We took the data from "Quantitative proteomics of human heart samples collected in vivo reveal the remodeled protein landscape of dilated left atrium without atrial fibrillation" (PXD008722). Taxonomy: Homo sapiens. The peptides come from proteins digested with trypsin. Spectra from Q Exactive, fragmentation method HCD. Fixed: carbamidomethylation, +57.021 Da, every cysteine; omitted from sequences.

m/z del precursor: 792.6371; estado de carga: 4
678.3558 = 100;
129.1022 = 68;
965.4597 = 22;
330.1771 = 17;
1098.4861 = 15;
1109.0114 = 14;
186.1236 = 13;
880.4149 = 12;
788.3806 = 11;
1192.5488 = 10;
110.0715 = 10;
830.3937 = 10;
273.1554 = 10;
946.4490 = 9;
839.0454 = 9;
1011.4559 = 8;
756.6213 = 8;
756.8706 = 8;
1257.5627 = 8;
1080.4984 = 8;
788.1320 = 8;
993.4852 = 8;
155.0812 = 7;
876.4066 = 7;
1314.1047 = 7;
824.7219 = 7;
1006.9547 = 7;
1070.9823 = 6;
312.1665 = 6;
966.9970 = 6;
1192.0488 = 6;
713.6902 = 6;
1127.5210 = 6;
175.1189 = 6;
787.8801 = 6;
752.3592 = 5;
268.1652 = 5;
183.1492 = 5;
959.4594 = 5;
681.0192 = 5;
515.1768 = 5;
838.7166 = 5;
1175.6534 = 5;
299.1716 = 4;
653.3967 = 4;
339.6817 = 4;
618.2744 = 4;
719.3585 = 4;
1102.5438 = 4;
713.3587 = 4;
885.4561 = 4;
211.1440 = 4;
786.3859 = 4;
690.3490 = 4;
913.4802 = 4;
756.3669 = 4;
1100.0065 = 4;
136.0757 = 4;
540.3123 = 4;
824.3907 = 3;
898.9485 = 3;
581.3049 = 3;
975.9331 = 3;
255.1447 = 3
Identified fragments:
y1 +R 175.1189
y5 581.3049
y6 +P 678.3558
y6^2 339.6817
y8 +SD 880.4149
y9 +M 1011.4559
y10 +S 1098.4861
y11^2 +H 618.2744
y17^2 1006.9547
y18^2 +Q 1070.9823
y19^2 +L 1127.5210
y20^2 +E 1192.0488
y21^2 +M 1257.5627
y21^3 838.7166
y22^2 +L 1314.1047
y22^3 876.4066
y24^3 +PI 946.4490
y25^3 +G 965.4597
y26^4 +K 756.3669
b3 +SGK 273.1554
b4 +G 330.1771
b6 +PI 540.3123
b7 +L 653.3967
b9 +ME 913.4802
b18^3 690.3490
b19^3 +S 719.3585
b22^3 +MSD 830.3937
b3-H2O 255.1447
b4-H2O 312.1665
precursor-H2O^4 787.8801
precursor-NH3^4 788.1320
int GP 155.0812
int PI-CO 183.1492
int GK 186.1236
int PI 211.1440
int GPI 268.1652
imm H 110.0715
imm Y 136.0757
y26^4 isotope 756.6213
y26^4 2nd isotope 756.8706
precursor-NH3^4 isotope 788.3806
y21^3 isotope 839.0454
y20^2 isotope 1192.5488
Best hit: SGKGPILMELQTYRYHGHSMSDPGVSYR with an M+1 precursor
Estimated probability: 99%
Calculated monoisotopic mass: 3165.5124 Da
Bonds covered: 16 of 27
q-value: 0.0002
Neutral mass: 3166.519 Da (M+1 peak)